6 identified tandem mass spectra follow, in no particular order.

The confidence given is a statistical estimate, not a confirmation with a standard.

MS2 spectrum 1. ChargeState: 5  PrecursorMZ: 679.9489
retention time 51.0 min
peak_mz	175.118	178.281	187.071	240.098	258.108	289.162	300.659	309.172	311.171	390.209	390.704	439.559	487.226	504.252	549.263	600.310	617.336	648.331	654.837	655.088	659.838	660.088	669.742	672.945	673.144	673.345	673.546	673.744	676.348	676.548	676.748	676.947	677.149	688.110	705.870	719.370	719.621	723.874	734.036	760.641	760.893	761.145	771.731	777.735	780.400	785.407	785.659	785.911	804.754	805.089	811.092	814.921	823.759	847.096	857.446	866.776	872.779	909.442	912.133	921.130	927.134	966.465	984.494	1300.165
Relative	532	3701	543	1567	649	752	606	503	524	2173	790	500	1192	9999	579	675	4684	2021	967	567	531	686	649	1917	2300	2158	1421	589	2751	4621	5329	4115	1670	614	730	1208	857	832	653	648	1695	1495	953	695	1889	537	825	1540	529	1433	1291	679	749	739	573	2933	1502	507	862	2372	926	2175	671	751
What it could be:
1. EQVGVIHGIAHC[+71.0371]IAFANKEELVGEYLNTNR - fairly high, 90%
Peak labels: [(175.12, "y1"), (187.07, "GE internal"), (240.10, "b2-H2O"), (258.11, "b2"), (289.16, "y2"), (300.66, "y5-NH3^2"), (309.17, "y5^2"), (390.21, "y3"), (390.70, "y6^2"), (487.23, "y4-NH3"), (504.25, "y4"), (600.31, "y5-NH3"), (617.34, "y5"), (676.35, "prec-H2O^5"), (676.55, "prec-NH3^5"), (676.75, "prec-NH3^5 13C"), (676.95, "prec-NH3^5 13C2"), (677.15, "prec-NH3^5 13C3"), (705.87, "b13-H2O^2"), (777.74, "b21^3"), (780.40, "y6"), (814.92, "b15-H2O^2"), (872.78, "b24^3"), (909.44, "y7"), (927.13, "b25^3"), (966.47, "y8"), (984.49, "y17^2")]

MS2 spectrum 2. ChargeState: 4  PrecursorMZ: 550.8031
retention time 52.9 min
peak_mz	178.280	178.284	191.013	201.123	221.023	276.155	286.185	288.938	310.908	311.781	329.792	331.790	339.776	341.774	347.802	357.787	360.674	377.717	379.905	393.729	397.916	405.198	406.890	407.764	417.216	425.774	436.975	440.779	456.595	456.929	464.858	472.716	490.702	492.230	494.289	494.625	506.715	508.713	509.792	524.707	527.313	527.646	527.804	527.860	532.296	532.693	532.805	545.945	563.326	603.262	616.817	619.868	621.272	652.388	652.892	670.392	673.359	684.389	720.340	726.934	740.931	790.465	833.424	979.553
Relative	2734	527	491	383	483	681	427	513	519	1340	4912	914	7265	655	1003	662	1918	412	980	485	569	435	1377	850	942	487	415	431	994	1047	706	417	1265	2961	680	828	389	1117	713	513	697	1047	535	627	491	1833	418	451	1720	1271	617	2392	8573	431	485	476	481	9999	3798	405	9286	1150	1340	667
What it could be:
1. M(+15.99)LKPLGDRVVIELVESEEK - fairly high, 90%
Peak labels: [(276.16, "y2"), (360.67, "y6^2"), (405.20, "y3"), (417.22, "y7^2"), (456.60, "b12^3"), (456.93, "b12^3 13C"), (492.23, "y4"), (494.29, "b13^3"), (494.63, "b13^3 13C"), (527.31, "b14^3"), (527.65, "b14^3 13C"), (563.33, "b10^2"), (603.26, "y5-H2O"), (619.87, "b11^2"), (621.27, "y5"), (684.39, "b12^2"), (720.34, "y6"), (740.93, "b13^2"), (790.47, "b14^2"), (833.42, "y7")]

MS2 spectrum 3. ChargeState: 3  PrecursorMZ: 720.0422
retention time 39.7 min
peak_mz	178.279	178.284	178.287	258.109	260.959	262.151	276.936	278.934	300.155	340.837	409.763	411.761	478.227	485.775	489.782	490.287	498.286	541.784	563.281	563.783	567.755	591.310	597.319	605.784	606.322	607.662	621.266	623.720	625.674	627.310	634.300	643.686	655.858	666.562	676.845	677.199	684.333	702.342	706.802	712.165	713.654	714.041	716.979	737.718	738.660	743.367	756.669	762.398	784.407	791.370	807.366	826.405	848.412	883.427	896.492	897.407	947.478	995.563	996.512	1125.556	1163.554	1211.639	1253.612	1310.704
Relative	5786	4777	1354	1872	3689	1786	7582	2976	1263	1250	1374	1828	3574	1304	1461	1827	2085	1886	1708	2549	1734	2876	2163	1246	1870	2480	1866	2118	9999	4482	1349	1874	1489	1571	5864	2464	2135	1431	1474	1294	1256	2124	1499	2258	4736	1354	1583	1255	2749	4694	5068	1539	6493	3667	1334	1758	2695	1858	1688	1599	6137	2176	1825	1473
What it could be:
1. SLLRNPNTVSEVQELSESR - fairly high, 90%
Peak labels: [(262.15, "y2"), (478.23, "y4"), (498.29, "b9^2"), (591.31, "y5"), (597.32, "b11-H2O^2"), (606.32, "b11^2"), (655.86, "b12^2"), (702.34, "y6-H2O"), (714.04, "prec-H2O^3"), (784.41, "b14^2"), (848.41, "y7"), (896.49, "b8"), (947.48, "y8"), (995.56, "b9"), (1163.55, "y10"), (1211.64, "b11"), (1310.70, "b12")]

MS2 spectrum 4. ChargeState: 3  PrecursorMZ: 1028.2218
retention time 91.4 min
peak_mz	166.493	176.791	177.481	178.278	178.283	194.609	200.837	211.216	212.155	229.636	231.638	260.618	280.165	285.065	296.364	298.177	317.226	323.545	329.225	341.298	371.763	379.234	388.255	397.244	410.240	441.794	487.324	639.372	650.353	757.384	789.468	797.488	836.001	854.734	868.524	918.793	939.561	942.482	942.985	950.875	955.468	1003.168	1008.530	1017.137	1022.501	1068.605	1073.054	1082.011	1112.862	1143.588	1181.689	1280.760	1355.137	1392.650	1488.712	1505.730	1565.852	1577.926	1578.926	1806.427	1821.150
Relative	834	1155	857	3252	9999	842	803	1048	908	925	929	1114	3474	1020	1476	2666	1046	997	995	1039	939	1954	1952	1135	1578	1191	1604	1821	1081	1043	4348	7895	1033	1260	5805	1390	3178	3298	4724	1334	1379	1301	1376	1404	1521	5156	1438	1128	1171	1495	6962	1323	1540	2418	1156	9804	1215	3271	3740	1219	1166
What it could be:
1. IGM(+15.99)TQVFAENGDLIPVTVIEAAPNVVLQK - fairly high, 90%
Peak labels: [(280.17, "PVT-H2O internal"), (298.18, "PVT internal"), (388.26, "y3"), (397.24, "PVTV internal"), (410.24, "PNVV internal"), (487.32, "y4"), (639.37, "PVTVIE internal"), (789.47, "y15^2"), (797.49, "y7"), (868.52, "y8"), (939.56, "y9"), (1068.61, "y10"), (1181.69, "y11"), (1280.76, "y12"), (1392.65, "b13"), (1488.71, "b14-NH3"), (1505.73, "b14"), (1577.93, "y15"), (1578.93, "y15 13C")]

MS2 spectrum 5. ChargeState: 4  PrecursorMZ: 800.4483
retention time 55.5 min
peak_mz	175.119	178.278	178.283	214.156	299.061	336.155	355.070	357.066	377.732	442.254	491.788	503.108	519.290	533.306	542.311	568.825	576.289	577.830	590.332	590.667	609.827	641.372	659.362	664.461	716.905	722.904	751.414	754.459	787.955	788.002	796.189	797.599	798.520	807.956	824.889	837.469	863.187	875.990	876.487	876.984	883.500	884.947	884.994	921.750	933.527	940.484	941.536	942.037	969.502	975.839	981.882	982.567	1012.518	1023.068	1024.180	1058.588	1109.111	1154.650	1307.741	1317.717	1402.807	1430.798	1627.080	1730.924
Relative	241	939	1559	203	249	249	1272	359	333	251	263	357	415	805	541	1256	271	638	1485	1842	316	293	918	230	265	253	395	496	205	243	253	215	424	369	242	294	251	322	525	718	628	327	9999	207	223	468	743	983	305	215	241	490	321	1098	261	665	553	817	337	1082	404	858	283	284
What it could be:
1. VRLTNGIEVTAYIPGIGHNLQEHSVVLIR - high, 99%
Peak labels: [(175.12, "y1"), (336.16, "TAY internal"), (377.73, "b7^2"), (442.25, "b8^2"), (491.79, "b9^2"), (533.31, "b10-H2O^2"), (542.31, "b10^2"), (568.83, "b11-H2O^2"), (576.29, "PGIGHN internal"), (577.83, "b11^2"), (590.33, "y16^3"), (590.67, "y16^3 13C"), (641.37, "b6"), (659.36, "b12^2"), (722.90, "y12^2"), (751.41, "y13^2"), (754.46, "b7"), (796.19, "prec-NH3^4"), (807.96, "y14^2"), (875.99, "y16-H2O^2"), (876.49, "y16-NH3^2"), (876.98, "y16-NH3^2 13C"), (883.50, "b8"), (884.99, "y16^2"), (941.54, "y17^2"), (942.04, "y17^2 13C"), (981.88, "y27^3"), (982.57, "b9"), (1023.07, "y18^2"), (1058.59, "y19^2"), (1109.11, "y20^2"), (1154.65, "b11"), (1307.74, "y11"), (1317.72, "b12"), (1402.81, "a13"), (1430.80, "b13")]

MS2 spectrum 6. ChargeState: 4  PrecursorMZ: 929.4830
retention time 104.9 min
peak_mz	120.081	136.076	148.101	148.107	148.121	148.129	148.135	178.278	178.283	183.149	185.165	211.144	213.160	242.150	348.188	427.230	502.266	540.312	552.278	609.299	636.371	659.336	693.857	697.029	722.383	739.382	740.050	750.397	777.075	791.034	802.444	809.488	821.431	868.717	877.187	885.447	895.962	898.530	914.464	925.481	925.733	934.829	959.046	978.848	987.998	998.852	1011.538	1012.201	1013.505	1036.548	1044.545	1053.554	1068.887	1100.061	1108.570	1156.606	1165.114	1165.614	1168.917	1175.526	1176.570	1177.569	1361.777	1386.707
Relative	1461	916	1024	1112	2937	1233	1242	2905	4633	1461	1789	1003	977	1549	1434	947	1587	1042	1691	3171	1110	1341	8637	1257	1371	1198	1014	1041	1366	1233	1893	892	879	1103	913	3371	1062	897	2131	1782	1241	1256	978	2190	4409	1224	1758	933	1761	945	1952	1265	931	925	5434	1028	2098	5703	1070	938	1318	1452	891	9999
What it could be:
1. LGANAILGVSMAC[+71.0371]ARAAADFLQIPLYQYLGGFNSK - fairly high, 90%
Peak labels: [(120.08, "immonium F"), (136.08, "immonium Y"), (183.15, "IP-CO internal"), (211.14, "IP internal"), (242.15, "b3"), (348.19, "y3"), (427.23, "b5"), (502.27, "PLYQ internal"), (540.31, "b6"), (552.28, "y5"), (609.30, "y6"), (636.37, "b7-NH3"), (693.86, "y12^2"), (722.38, "y7"), (750.40, "b15^2"), (809.49, "b9"), (821.43, "b17^2"), (885.45, "y8"), (914.46, "b19^2"), (988.00, "b20^2"), (1013.51, "y9"), (1044.55, "b21^2"), (1100.06, "b22-NH3^2"), (1108.57, "b22^2"), (1156.61, "b23-NH3^2"), (1165.11, "b23^2"), (1165.61, "b23^2 13C"), (1176.57, "y10"), (1177.57, "y10 13C"), (1386.71, "y12")]

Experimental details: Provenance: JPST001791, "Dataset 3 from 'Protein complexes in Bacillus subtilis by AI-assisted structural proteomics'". Organism(s): Bacillus subtilis subsp. subtilis str. 168. The proteins were cleaved with trypsin. The measurements were made on Orbitrap Fusion Lumos.